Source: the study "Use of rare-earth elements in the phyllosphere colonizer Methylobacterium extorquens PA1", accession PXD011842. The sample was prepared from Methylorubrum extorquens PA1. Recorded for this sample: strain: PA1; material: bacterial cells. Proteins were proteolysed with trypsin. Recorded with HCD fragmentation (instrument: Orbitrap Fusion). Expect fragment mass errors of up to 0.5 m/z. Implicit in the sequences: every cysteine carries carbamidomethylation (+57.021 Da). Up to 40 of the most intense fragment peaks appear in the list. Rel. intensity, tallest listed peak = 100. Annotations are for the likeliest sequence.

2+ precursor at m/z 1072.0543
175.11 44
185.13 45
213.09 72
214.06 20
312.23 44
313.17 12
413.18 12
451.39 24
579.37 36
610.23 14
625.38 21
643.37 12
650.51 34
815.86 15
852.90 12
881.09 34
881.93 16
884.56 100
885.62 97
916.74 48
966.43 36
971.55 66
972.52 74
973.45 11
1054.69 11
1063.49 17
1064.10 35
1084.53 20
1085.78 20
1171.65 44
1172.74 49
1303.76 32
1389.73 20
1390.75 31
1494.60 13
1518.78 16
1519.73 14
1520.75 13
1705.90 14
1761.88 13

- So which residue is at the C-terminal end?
  Arginine, symbol R.

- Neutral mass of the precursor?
  2142.094 Da, i.e. (m/z − 1.00728) × 2.

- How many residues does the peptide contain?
  Number of residues: 20.

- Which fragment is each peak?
  175.11 y1 | 451.39 y3 | 579.37 y4 | 650.51 y5 | 884.56 y7 | 971.55 y8 | 1084.53 y9 | 1171.65 y10 | 1389.73 y12 | 1518.78 y13 | 852.90 y15²⁺ | 881.09 y16²⁺ | 916.74 y17²⁺ | 966.43 y18²⁺ | 213.09 b2 | 312.23 b3 | 625.38 b7 | 972.52 b10 | 1172.74 b12 | 185.13 a2 | 973.45 b10 isotope | 1519.73 y13 isotope

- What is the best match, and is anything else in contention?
  1) VIVAGGQESMSLSPHAQYLR - 0.99

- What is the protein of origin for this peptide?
  Beta-ketothiolase (KEC54_19050, A0AAX3WAP5), residues 112 to 131 (not unique: other genes encoding it, 1).

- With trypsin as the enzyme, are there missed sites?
  Missed sites: 0.